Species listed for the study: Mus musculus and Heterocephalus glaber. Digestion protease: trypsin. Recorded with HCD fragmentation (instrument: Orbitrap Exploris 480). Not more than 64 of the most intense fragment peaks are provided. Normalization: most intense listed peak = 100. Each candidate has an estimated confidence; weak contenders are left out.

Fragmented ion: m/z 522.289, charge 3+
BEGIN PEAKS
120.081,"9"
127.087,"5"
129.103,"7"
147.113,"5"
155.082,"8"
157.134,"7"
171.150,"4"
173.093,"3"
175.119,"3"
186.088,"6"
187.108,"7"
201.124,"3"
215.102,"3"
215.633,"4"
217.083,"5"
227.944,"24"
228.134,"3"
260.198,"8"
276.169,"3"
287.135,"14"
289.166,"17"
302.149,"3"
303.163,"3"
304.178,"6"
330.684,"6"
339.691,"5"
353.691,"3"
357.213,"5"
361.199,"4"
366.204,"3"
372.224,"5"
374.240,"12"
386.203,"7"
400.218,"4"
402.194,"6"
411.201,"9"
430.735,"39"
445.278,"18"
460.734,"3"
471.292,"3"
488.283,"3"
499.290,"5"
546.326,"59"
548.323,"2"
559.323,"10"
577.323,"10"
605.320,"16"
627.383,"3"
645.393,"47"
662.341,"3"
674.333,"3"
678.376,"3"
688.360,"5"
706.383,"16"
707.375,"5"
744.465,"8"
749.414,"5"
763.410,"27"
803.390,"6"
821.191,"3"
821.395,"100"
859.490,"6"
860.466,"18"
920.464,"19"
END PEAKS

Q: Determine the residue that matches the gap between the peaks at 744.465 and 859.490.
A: Measured gap 115.025 versus residue mass 115.027: a match to aspartate (D).

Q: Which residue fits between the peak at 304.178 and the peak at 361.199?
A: The difference is 57.021, which corresponds to glycine (G), residue mass 57.021.

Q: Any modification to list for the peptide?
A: No, nothing to report.

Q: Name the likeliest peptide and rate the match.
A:
  FRGPFTDVVTANLK - very high

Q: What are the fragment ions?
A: Imm-F 120.081 | int(GP-CO) 127.087 | y1-H2O 129.103 | y1 147.113 | int(GP) 155.082 | int(TA) 173.093 | int(AN) 186.088 | int(DV-CO) 187.108 | int(VT) 201.124 | int(DV) 215.102 | int(TD) 217.083 | int(NL) 228.134 | y2 260.198 | int(TAN) 287.135 | int(GPF) 302.149 | b5^2 303.163 | b2 304.178 | b6^2 353.691 | y3-NH3 357.213 | b3 361.199 | y3 374.240 | int(VTAN) 386.203 | int(TANL) 400.218 | b7-H2O^2 402.194 | b7^2 411.201 | y4 445.278 | b8^2 460.734 | y5 546.326 | a5 577.323 | b5 605.320 | y6-H2O 627.383 | y6 645.393 | b6-H2O 688.360 | y7 744.465 | b7-H2O 803.390 | b7 821.395 | y8 859.490 | b8 920.464

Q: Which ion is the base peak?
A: The peak at m/z 821.395 is assigned to b7, which represents the first 7 residues (FRGPFTD), charge 1+.

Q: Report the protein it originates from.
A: Vesicle-associated membrane protein-associated protein B (VAPB, G5AUM1, Heterocephalus glaber), residues 18 to 31.